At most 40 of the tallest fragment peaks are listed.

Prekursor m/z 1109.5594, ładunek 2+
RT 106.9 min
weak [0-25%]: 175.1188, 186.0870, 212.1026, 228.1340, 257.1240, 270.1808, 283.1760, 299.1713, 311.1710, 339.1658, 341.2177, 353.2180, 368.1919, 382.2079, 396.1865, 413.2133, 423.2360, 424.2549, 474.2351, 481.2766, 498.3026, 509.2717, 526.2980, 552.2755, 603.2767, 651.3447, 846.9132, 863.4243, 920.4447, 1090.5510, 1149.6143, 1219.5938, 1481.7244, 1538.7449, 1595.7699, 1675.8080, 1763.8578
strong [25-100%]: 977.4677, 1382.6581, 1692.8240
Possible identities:
1) GVLGQAPGGVYELGGPDVETFR [almost certain, 99%]
Chemical formula: C99H152N26O32 | Theoretical neutral mass: 2217.1066 Da | Error: -1.1 ppm | Share of listed intensity explained: 85% | Protein: NADH ubiquinone oxidoreductase, putative (SPO3772, Q5LLZ2) | Position in protein: 199-220 | Species: Ruegeria pomeroyi | Observed mass: 2217.104 Da
Fragment matches: 175.1188 is y1; 186.0870 is internal-GQ; 212.1026 is internal-PGG; 228.1340 is internal-LGG; 257.1240 is internal-GQA; 270.1808 is b3; 299.1713 is internal-LGQ; 311.1710 is internal-PGGV; 423.2360 is y3; 474.2351 is internal-PGGVY; 498.3026 is a6; 509.2717 is b6-NH3; 526.2980 is b6; 552.2755 is y4; 603.2767 is internal-PGGVYE; 651.3447 is y5; 846.9132 is y16++; 863.4243 is y7; 920.4447 is y8; 977.4677 is y9; 1090.5510 is y10; 1219.5938 is y11; 1382.6581 is y12; 1481.7244 is y13; 1538.7449 is y14; 1595.7699 is y15; 1675.8080 is y16-NH3; 1692.8240 is y16; 1763.8578 is y17

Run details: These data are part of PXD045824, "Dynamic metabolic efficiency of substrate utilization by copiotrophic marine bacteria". Species in the dataset: Alteromonas macleodii and Ruegeria pomeroyi DSS-3. Conditions of this sample: strain: DSS-3; material: cells; medium: glucose + acetate. Proteolysis: trypsin. Source instrument: Orbitrap Fusion.